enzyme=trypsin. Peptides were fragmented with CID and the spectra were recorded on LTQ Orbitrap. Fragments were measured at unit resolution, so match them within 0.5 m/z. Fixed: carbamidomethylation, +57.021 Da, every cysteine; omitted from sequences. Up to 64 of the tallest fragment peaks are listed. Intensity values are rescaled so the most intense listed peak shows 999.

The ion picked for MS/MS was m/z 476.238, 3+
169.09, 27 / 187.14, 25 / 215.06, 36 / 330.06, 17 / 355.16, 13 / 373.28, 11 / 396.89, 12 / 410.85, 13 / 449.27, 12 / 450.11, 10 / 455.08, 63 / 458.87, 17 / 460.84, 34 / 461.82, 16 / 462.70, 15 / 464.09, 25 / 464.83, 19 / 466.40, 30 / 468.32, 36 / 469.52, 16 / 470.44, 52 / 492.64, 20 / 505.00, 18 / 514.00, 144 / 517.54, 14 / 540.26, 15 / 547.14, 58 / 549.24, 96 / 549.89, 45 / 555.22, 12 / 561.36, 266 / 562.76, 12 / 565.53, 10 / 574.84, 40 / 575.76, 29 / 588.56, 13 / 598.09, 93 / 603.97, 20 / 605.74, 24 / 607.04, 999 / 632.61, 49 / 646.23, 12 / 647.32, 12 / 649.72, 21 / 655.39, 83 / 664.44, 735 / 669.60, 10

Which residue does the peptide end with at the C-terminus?
K = lysine.

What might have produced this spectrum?
* VDDAAYNKQM[Oxidation]KK, probability 98%

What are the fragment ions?
187.14 (a2+), 215.06 (b2+), 514.00 (y8++), 549.24 (y9++), 598.09 (y10-H2O++), 607.04 (y10++), 655.39 (y11-H2O++), 664.44 (y11++)

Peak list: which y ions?
y8, y9, y10 and y11.

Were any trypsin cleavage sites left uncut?
2 (after K8 and K11).

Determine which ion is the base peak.
mz=607.04; ion=y10++; description=the last 10 residues (DAAYNKQMKK), charge 2+

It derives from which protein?
Lipoprotein, FMN-binding protein (lp_1070, F9UMN8), residues 230 to 241.